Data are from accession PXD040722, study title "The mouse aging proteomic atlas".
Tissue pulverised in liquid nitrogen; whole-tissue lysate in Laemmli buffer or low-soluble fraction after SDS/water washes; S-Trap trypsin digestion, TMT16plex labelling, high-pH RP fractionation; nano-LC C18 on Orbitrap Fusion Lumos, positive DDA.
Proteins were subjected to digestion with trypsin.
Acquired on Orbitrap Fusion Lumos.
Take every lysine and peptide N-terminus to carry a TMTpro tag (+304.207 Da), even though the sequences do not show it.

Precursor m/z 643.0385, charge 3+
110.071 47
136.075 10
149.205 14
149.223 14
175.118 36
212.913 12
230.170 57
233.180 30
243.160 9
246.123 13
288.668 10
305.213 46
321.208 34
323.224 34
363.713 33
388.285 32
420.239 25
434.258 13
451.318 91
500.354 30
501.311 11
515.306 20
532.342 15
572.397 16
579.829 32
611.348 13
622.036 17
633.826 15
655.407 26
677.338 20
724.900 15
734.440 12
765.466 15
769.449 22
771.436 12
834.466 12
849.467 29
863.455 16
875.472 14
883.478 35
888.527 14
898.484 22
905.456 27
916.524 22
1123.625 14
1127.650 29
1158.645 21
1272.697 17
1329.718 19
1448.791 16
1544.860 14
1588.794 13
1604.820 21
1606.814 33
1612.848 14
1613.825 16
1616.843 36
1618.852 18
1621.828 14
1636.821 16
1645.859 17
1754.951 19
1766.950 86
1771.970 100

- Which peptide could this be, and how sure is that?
  1. RAQQQLENGFK | 99%

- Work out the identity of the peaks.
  {"451.318": "y1", "655.407": "y3", "769.449": "y4", "898.484": "y5", "916.524": "b5", "515.306": "b6 2+", "1158.645": "b7", "579.829": "b7 2+", "1272.697": "b8", "1329.718": "b9", "1448.791": "y10-H2O", "724.900": "y10-H2O 2+", "771.436": "b4-NH3", "888.527": "a5", "305.213": "whole tag"}